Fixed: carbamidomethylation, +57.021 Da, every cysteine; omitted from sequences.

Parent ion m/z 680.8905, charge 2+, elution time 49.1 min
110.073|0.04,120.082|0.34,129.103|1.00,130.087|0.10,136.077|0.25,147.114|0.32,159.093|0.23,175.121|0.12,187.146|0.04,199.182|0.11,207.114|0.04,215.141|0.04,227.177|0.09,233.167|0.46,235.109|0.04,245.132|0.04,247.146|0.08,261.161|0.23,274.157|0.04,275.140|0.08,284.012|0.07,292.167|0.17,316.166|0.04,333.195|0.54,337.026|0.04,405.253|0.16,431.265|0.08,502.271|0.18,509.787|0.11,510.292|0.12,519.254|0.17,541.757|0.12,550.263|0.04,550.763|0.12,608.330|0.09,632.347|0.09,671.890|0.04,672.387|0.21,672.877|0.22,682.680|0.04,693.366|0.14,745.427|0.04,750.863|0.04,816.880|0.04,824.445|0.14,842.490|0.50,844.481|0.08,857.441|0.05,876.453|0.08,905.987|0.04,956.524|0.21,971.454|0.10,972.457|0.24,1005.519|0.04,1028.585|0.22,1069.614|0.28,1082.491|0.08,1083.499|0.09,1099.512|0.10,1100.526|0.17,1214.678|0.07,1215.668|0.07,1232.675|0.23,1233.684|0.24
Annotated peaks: 147.114 is y1 +K, 333.195 is y2 +W, 519.254 is y4 +GE, 632.347 is y5 +L, 745.427 is y6 +L, 842.490 is y7 +P, 956.524 is y8 +N, 1069.614 is y9 +L, 1232.675 is y10 +Y, 292.167 is b2 +KY, 405.253 is b3 +L, 1028.585 is b9, 1214.678 is b10 +W, 129.103 is y1-H2O, 130.087 is y1-NH3, 316.166 is y2-NH3, 608.330 is y10-NH3 2+, 274.157 is b2-H2O, 275.140 is b2-NH3, 502.271 is b4-NH3, 671.890 is precursor-H2O 2+, 199.182 is int. LL-CO, 227.177 is int. LL, 510.292 is int. PLLGE, 136.077 is Y immonium, 159.093 is W immonium, 1233.684 is y10 iso1
Suggested sequence: KYLNPLLGEWK, probability 0.99
Chemical formula: C66H101N15O16; Calculated mass: 1359.7551 Da; Intensity explained: 58%; Bond coverage: 9 of 10; Species: Homo sapiens; Order not fixed by the main ion series: G8-E9

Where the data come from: The analysed material came from Homo sapiens. The peptide ions were fragmented by HCD.